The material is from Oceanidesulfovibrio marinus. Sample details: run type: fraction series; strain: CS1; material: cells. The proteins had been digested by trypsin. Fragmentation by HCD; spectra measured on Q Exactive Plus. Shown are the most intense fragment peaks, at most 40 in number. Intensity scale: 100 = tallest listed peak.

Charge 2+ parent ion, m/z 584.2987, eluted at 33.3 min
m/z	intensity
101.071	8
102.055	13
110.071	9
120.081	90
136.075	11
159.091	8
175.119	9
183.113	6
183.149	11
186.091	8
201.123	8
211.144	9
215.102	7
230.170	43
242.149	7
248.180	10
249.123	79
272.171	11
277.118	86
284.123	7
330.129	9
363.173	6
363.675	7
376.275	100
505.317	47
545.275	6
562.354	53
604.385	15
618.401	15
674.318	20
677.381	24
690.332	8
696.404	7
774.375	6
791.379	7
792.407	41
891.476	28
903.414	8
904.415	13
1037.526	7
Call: FEVDDWK[+229.1629] (0.99)
PTMs: a TMT 6/10/11-plex tag on K7
Molecular formula: C52[13C]4H79N10[15N]O16
Explained intensity: 67%
Backbone bonds with an ion: 5 of 6
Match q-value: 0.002
From protein: Uncharacterized protein (DQK91_06875, A0A6P1ZLS8)
Residues: 185-191
Precursor neutral mass: 1166.583 Da
Peak assignments: 102.055 (Imm-E), 120.081 (Imm-F), 159.091 (Imm-W), 215.102 (int VD), 230.170 (intact tag), 249.123 (a2), 277.118 (b2), 330.129 (int VDD), 376.275 (y1), 562.354 (y2), 677.381 (y3), 792.407 (y4), 891.476 (y5)